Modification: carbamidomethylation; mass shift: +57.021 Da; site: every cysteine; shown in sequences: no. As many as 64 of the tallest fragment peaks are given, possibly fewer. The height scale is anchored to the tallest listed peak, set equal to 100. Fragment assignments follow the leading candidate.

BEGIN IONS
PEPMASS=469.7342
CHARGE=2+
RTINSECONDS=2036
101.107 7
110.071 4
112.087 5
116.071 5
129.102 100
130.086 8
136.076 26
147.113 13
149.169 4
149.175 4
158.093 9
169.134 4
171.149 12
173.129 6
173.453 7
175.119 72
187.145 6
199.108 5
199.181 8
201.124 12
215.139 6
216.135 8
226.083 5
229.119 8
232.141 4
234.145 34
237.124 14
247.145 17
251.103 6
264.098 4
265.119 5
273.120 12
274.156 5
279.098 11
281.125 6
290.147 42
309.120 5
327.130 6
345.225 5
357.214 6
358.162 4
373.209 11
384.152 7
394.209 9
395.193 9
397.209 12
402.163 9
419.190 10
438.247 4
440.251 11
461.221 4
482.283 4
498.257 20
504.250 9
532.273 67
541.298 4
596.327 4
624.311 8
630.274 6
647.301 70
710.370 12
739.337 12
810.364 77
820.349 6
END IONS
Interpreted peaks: a1 at 101.107, immonium R-NH3 at 112.087, immonium Y at 136.076, y1-NH3 at 158.093, y1 at 175.119, int DI-CO at 201.124, int DI at 229.119, int YD-CO at 251.103, y2-NH3 at 273.120, b2-H2O at 274.156, int YD at 279.098, y2 at 290.147, int DIE at 358.162, y3-NH3 at 402.163, y3 at 419.190, parent-NH3++ at 461.221, y4 at 532.273, y5-NH3 at 630.274, y5 at 647.301, y6 at 810.364
First choice: KYDIEDR, 0.99
Monoisotopic mass: 937.4505 Da
Error: +3.6 ppm
Intensity explained: 50%
Protein match: Outer membrane protein (HMPREF0397_1296, D5RDL1)
Position in protein: 208-214
Precursor neutral mass: 937.454 Da
Likely interfering peptide: ILNNHIGR (2+, m/z 468.77): y2 at 232.141, y3 at 345.225, y4 at 482.283, y5 at 596.327, y6 at 710.370

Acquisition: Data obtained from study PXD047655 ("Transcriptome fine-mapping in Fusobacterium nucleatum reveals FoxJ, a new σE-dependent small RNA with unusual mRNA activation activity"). The sample analysed here came from Fusobacterium nucleatum subsp. nucleatum ATCC 23726. Experimental condition: strain: ATCC 23726; material: cells; genome: NZ_CP028109.1. Proteolysis was carried out with trypsin. Instrument: Orbitrap Fusion; fragmentation: HCD.